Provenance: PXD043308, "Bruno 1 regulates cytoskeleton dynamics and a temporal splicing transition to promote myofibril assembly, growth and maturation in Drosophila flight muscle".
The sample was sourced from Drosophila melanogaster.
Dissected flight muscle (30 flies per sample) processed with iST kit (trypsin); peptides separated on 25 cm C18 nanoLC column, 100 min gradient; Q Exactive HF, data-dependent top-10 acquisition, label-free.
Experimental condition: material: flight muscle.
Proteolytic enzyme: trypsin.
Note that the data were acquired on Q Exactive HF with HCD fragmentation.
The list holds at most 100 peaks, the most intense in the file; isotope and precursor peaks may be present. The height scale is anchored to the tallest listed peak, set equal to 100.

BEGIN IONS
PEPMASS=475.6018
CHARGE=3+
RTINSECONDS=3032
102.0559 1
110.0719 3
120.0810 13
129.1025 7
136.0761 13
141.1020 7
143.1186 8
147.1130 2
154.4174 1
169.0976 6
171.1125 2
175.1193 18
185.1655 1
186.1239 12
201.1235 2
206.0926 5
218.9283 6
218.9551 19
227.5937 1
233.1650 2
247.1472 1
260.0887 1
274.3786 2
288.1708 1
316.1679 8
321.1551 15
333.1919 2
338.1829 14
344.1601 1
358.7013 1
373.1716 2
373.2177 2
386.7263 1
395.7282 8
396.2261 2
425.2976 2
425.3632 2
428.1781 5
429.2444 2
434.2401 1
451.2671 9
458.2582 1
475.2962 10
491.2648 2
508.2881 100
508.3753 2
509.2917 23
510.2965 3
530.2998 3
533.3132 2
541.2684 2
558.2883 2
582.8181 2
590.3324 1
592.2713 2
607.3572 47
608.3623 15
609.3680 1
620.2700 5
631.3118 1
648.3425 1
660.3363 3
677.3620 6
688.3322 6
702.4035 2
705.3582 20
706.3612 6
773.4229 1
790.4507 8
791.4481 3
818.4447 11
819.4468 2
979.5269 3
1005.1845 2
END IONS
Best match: (+57.02)-IFKSDGIVGLYR, toss-up or IFK(+57.02)SDGIVGLYR, long shot
Explained peaks under the best match:
m/z 175.1193: y1
m/z 338.1829: y2
m/z 451.2671: y3
m/z 508.2881: y4
m/z 607.3572: y5
m/z 979.5269: y9
m/z 171.1125: b1
m/z 533.3132: b4
m/z 648.3425: b5
m/z 705.3582: b6
m/z 818.4447: b7
m/z 321.1551: y2-NH3
m/z 434.2401: y3-NH3
m/z 491.2648: y4-NH3
m/z 590.3324: y5-NH3
m/z 631.3118: b5-NH3
m/z 688.3322: b6-NH3
m/z 143.1186: a1
m/z 677.3620: a6
m/z 790.4507: a7
m/z 260.0887: int(SDG)
m/z 373.1716: int(SDGI)
m/z 120.0810: imm F
m/z 136.0761: imm Y
m/z 509.2917: y4 iso1
m/z 510.2965: y4 iso2
m/z 608.3623: y5 iso1
m/z 609.3680: y5 iso2
m/z 706.3612: b6 iso1
m/z 791.4481: a7 iso1
m/z 819.4468: b7 iso1